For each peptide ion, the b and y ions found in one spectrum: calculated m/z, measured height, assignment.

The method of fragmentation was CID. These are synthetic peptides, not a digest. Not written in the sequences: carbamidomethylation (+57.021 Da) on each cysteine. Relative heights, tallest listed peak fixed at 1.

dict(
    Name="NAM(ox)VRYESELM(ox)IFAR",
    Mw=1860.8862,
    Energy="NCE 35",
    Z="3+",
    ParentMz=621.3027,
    ions=[(838.910, 1.00, "y13++"), (506.309, 0.95, "y4+"), (678.800, 0.93, "b11++"), (653.344, 0.93, "y5+"), (393.224, 0.72, "y3+"), (548.740, 0.59, "b9++"), (808.876, 0.59, "b13++"), (735.342, 0.54, "b12++"), (605.282, 0.52, "b10++"), (765.393, 0.51, "y12++"), (844.395, 0.44, "b14++"), (766.428, 0.44, "y6+"), (880.398, 0.35, "b7+"), (440.703, 0.35, "b7++"), (715.858, 0.34, "y11++"), (588.292, 0.31, "b5+"), (1096.473, 0.29, "b9+"), (327.176, 0.29, "y5++"), (383.718, 0.27, "y6++"), (246.156, 0.24, "y2+"), (556.276, 0.23, "y9++"), (982.503, 0.23, "y8+"), (874.429, 0.19, "y14++"), (484.219, 0.18, "b8++"), (491.755, 0.16, "y8++"), (432.191, 0.15, "b4+"), (333.123, 0.14, "b3+"), (895.471, 0.14, "y7+"), (751.356, 0.11, "b6+"), (967.430, 0.10, "b8+"), (637.808, 0.09, "y10++"), (376.181, 0.08, "b6++"), (448.239, 0.07, "y7++"), (1209.557, 0.06, "b10+"), (197.116, 0.04, "y3++"), (186.087, 0.03, "b2+"), (253.658, 0.03, "y4++"), (175.119, 0.03, "y1+"), (1111.545, 0.02, "y9+"), (1356.592, 0.01, "b11+")]
)

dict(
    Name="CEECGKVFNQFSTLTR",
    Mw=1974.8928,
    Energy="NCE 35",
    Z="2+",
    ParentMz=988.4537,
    ions=[(1113.569, 1.00, "y9+"), (1212.637, 0.77, "y10+"), (966.500, 0.54, "y8+"), (843.917, 0.36, "y14++"), (779.396, 0.29, "y13++"), (1397.754, 0.28, "y12+"), (863.339, 0.26, "b7+"), (724.399, 0.24, "y6+"), (852.457, 0.20, "y7+"), (764.270, 0.12, "b6+"), (577.330, 0.12, "y5+"), (1557.784, 0.11, "y13+"), (579.154, 0.10, "b4+"), (490.298, 0.10, "y4+"), (908.438, 0.09, "y15++"), (483.754, 0.09, "y8++"), (1010.407, 0.08, "b8+"), (1340.732, 0.08, "y11+"), (699.380, 0.08, "y12++"), (1124.450, 0.07, "b9+"), (419.123, 0.07, "b3+"), (1399.577, 0.06, "b11+"), (1252.509, 0.06, "b10+"), (1700.741, 0.05, "b14+"), (670.870, 0.05, "y11++"), (389.251, 0.04, "y3+"), (1801.788, 0.04, "b15+"), (901.398, 0.04, "b15++"), (794.332, 0.04, "b13++"), (290.081, 0.03, "b2+"), (743.808, 0.03, "b12++"), (1686.827, 0.02, "y14+"), (850.874, 0.02, "b14++"), (1486.609, 0.02, "b12+"), (626.758, 0.02, "b10++"), (1587.657, 0.02, "b13+"), (557.288, 0.01, "y9++"), (700.292, 0.01, "b11++"), (562.729, 0.01, "b9++"), (505.707, 0.01, "b8++")]
)

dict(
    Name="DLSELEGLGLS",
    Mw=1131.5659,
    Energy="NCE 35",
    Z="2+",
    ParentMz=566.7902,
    ions=[(558.277, 1.00, "b5+"), (687.320, 0.71, "b6+"), (446.261, 0.68, "y5+"), (857.425, 0.41, "b8+"), (688.388, 0.33, "y7+"), (1027.531, 0.29, "b10+"), (575.304, 0.22, "y6+"), (914.447, 0.21, "b9+"), (445.193, 0.14, "b4+"), (276.155, 0.11, "y3+"), (229.118, 0.09, "b2+"), (219.134, 0.08, "y2+"), (744.341, 0.07, "b7+"), (904.462, 0.06, "y9+"), (316.150, 0.04, "b3+"), (817.430, 0.04, "y8+"), (389.239, 0.04, "y4+"), (1017.546, 0.01, "y10+")]
)

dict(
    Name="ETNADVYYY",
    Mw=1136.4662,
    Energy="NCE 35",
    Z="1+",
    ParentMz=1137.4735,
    ions=[(956.400, 1.00, "b8+"), (793.336, 0.58, "b7+"), (793.340, 0.58, "y6+"), (630.273, 0.32, "b6+"), (531.205, 0.05, "b5+"), (907.383, 0.03, "y7+"), (607.276, 0.02, "y4+"), (508.208, 0.02, "y3+"), (722.303, 0.02, "y5+"), (345.140, 0.01, "b3+"), (345.145, 0.01, "y2+"), (416.178, 0.01, "b4+"), (1008.431, 0.01, "y8+")]
)

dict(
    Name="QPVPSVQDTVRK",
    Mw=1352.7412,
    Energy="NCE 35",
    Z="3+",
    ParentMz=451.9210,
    ions=[(515.288, 1.00, "y9++"), (564.822, 0.10, "y10++"), (466.762, 0.06, "y8++"), (618.357, 0.05, "y5+"), (373.711, 0.04, "y6++"), (252.169, 0.04, "y4++"), (503.330, 0.02, "y4+"), (604.325, 0.02, "b11++"), (309.682, 0.02, "y5++"), (746.416, 0.02, "y6+"), (423.246, 0.02, "y7++"), (402.282, 0.02, "y3+"), (303.214, 0.01, "y2+"), (147.113, 0.01, "y1+"), (613.349, 0.01, "y11++"), (422.240, 0.01, "b4+"), (226.119, 0.01, "b2+"), (608.340, 0.01, "b6+"), (509.272, 0.01, "b5+"), (325.187, 0.01, "b3+"), (736.399, 0.01, "b7+"), (851.426, 0.01, "b8+"), (845.484, 0.01, "y7+"), (1029.569, 0.01, "y9+")]
)

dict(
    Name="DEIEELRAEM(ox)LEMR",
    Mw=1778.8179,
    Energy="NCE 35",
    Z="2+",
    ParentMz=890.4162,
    ions=[(832.903, 1.00, "y13++"), (768.381, 0.53, "y12++"), (1474.673, 0.36, "b12+"), (306.159, 0.25, "y2+"), (1085.511, 0.22, "b9+"), (582.797, 0.17, "y9++"), (647.318, 0.13, "y10++"), (695.321, 0.11, "y5+"), (616.246, 0.10, "b5+"), (1605.714, 0.08, "b13+"), (824.364, 0.08, "y6+"), (737.840, 0.05, "b12++"), (1232.546, 0.04, "b10+"), (1345.630, 0.04, "b11+"), (803.360, 0.04, "b13++"), (1164.586, 0.04, "y9+"), (729.330, 0.04, "b6+"), (895.401, 0.03, "y7+"), (448.204, 0.03, "y7++"), (548.286, 0.03, "y4+"), (526.255, 0.03, "y8++"), (956.468, 0.03, "b8+"), (1051.502, 0.03, "y8+"), (711.839, 0.02, "y11++"), (487.203, 0.02, "b4+"), (543.259, 0.02, "b9++"), (358.161, 0.02, "b3+"), (435.202, 0.02, "y3+"), (673.319, 0.02, "b11++"), (443.219, 0.01, "b7++"), (1422.672, 0.01, "y11+"), (885.431, 0.01, "b7+"), (1535.756, 0.01, "y12+"), (1293.629, 0.01, "y10+")]
)

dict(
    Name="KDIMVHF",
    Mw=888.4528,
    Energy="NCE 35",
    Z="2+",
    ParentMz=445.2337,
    ions=[(761.365, 1.00, "y6+"), (362.694, 0.75, "b6++"), (587.322, 0.49, "b5+"), (303.145, 0.36, "y2+"), (646.338, 0.36, "y5+"), (724.381, 0.25, "b6+"), (533.254, 0.16, "y4+"), (402.214, 0.11, "y3+"), (166.086, 0.09, "y1+"), (244.129, 0.07, "b2+"), (357.213, 0.06, "b3+"), (488.254, 0.04, "b4+"), (323.673, 0.01, "y5++"), (381.186, 0.01, "y6++"), (294.165, 0.01, "b5++"), (267.131, 0.01, "y4++")]
)

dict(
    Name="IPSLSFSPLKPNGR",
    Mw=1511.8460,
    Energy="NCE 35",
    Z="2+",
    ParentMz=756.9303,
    ions=[(700.388, 1.00, "y13++"), (781.468, 0.56, "y7+"), (443.236, 0.49, "y4+"), (868.500, 0.36, "y8+"), (1102.600, 0.26, "y10+"), (1015.568, 0.24, "y9+"), (651.862, 0.23, "y12++"), (1070.625, 0.19, "b10+"), (608.346, 0.13, "y11++"), (732.393, 0.11, "b7+"), (1302.716, 0.11, "y12+"), (571.331, 0.10, "y5+"), (551.804, 0.08, "y10++"), (942.529, 0.06, "b9+"), (298.176, 0.05, "b3+"), (411.260, 0.04, "b4+"), (498.292, 0.04, "b5+"), (645.361, 0.04, "b6+"), (684.415, 0.03, "y6+"), (1215.684, 0.03, "y11+"), (434.754, 0.03, "y8++"), (508.288, 0.02, "y9++"), (1338.742, 0.02, "b13+"), (391.238, 0.01, "y7++"), (829.445, 0.01, "b8+"), (584.342, 0.01, "b11++"), (1399.769, 0.01, "y13+"), (641.364, 0.01, "b12++"), (346.183, 0.01, "y3+"), (1281.720, 0.01, "b12+"), (1167.677, 0.01, "b11+"), (232.140, 0.01, "y2+"), (535.816, 0.01, "b10++"), (211.144, 0.01, "b2+")]
)

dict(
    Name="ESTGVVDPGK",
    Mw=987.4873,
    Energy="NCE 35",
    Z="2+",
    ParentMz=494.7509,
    ions=[(515.282, 1.00, "y5+"), (301.187, 0.58, "y3+"), (416.214, 0.50, "y4+"), (688.315, 0.25, "b7+"), (671.372, 0.15, "y7+"), (474.219, 0.09, "b5+"), (614.351, 0.09, "y6+"), (386.714, 0.08, "y8++"), (772.420, 0.05, "y8+"), (573.288, 0.03, "b6+"), (430.230, 0.01, "y9++"), (375.151, 0.01, "b4+"), (217.082, 0.01, "b2+"), (204.134, 0.01, "y2+"), (318.130, 0.01, "b3+"), (336.190, 0.01, "y7++"), (258.145, 0.01, "y5++"), (842.389, 0.01, "b9+"), (147.113, 0.01, "y1+"), (859.452, 0.01, "y9+"), (307.679, 0.01, "y6++"), (785.368, 0.01, "b8+")]
)